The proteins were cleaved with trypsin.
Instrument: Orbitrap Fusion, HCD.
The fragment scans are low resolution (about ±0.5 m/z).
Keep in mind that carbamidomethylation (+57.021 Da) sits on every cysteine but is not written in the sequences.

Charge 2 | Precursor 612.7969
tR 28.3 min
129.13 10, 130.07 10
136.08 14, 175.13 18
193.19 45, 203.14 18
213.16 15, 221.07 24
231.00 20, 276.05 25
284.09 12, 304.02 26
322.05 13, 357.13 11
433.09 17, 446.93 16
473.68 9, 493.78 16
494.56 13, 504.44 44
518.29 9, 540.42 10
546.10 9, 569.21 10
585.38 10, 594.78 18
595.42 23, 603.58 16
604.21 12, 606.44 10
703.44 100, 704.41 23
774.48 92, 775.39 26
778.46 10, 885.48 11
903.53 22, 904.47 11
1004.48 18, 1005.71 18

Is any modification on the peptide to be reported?
No modification to report.

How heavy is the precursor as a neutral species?
1223.579 Da, found by subtracting 1.00728 from the m/z and multiplying the difference by 2.

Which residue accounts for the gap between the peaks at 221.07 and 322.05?
With a residue mass of 101.05, threonine (T) matches the gap of 100.98.

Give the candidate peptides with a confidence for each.
1) GYTEAGQEITR, 0.99

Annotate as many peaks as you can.
- 703.44: y6
- 774.48: y7
- 193.19: a2
- 775.39: y7 iso1
- 304.02: b3-H2O
- 276.05: y2
- 221.07: b2
- 704.41: y6 iso1
- 903.53: y8
- 203.14: b2-H2O
- 175.13: y1
- 1004.48: y9
- 433.09: b4-H2O
- 136.08: immonium Y
- 322.05: b3
- 904.47: y8 iso1
- 885.48: y8-H2O
- 518.29: y4